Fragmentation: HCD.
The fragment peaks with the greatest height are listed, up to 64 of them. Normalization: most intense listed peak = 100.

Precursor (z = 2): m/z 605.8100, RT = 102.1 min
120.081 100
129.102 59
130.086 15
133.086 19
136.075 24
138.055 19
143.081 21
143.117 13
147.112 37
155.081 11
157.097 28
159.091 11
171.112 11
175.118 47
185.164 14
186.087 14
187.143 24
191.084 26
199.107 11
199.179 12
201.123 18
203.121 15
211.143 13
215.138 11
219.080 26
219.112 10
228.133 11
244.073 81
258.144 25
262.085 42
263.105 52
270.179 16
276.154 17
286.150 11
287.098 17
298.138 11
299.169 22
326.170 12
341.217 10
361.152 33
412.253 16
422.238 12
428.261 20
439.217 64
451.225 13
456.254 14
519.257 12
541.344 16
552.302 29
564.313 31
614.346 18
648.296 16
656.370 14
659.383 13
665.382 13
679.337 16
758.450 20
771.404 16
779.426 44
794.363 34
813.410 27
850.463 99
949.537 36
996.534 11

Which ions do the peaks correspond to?
y1 at 147.11, y2 at 276.15, y3 at 439.22, y4 at 552.30, y5 at 665.38, y6 at 779.43, y7 at 850.46, y8 at 949.54, b2 at 262.09, b3 at 361.15, y1-H2O at 129.10, y1-NH3 at 130.09, y2-H2O at 258.14, b2-H2O at 244.07, internal ANL at 299.17, internal NLL at 341.22, internal ANLL at 412.25, imm. Y at 136.08

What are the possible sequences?
* (carb)-SMVANLLYEK	almost certain

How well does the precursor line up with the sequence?
Theoretical m/z 605.8105; mass error -0.8 ppm.

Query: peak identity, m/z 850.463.
Ion: y7. m/z: 850.463. Corresponds to the last 7 residues (ANLLYEK), charge 1+.